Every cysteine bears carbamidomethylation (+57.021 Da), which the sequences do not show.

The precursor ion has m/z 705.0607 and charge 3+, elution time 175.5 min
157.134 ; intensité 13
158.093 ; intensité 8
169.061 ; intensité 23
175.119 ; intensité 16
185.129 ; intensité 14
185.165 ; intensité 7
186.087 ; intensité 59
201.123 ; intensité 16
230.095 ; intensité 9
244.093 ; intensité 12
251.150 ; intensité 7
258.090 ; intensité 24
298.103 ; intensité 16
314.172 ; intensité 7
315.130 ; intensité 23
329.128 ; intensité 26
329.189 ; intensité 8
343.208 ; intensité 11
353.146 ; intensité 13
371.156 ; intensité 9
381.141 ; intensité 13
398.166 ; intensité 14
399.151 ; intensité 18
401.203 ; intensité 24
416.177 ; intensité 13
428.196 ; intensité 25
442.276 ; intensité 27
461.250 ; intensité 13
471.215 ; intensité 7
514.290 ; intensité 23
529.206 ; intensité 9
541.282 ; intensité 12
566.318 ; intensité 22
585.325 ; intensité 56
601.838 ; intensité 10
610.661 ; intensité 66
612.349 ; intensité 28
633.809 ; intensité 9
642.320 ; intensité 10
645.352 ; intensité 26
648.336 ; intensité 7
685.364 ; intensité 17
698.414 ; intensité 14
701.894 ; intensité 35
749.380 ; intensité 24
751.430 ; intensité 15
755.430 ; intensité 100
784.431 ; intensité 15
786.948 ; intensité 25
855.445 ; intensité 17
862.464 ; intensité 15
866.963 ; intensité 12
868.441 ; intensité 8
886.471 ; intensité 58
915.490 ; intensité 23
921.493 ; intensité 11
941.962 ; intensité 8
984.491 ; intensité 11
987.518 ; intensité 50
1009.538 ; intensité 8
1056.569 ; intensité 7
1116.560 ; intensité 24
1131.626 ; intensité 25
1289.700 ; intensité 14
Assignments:
158.09	y1-NH3
175.12	y1
329.13	internal PCA
343.21	y3
428.20	internal GLPC
442.28	y4
461.25	y8 2+
541.28	b5
566.32	y10 2+
601.84	y11 2+
610.66	y17 3+
645.35	y12 2+
685.36	y6
701.89	y13 2+
751.43	y14 2+
784.43	y7
786.95	y15 2+
866.96	y16 2+
915.49	y17 2+
921.49	y8
1131.63	y10
1289.70	y12
First choice: LGLPCAVISAPLHVQDVPAR
Confidence: near certain, 99%
Modifications: only the fixed ones | Monoisotopic mass: 2112.1514 Da | Error: +4.2 ppm | Share of listed intensity explained: 35% | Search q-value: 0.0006 | Measured neutral mass: 2112.160 Da | Residues whose order the peaks leave open: L1-L3, P11-L12, Q15-D16, P18-A19

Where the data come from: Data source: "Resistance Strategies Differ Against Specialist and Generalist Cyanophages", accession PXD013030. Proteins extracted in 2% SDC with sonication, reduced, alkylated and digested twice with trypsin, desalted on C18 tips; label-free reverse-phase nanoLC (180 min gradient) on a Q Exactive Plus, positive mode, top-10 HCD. The sample: organism: Synechococcus; treatment: cyanophage infection. Peptides were generated by digestion with trypsin. Which fragmentation method? HCD.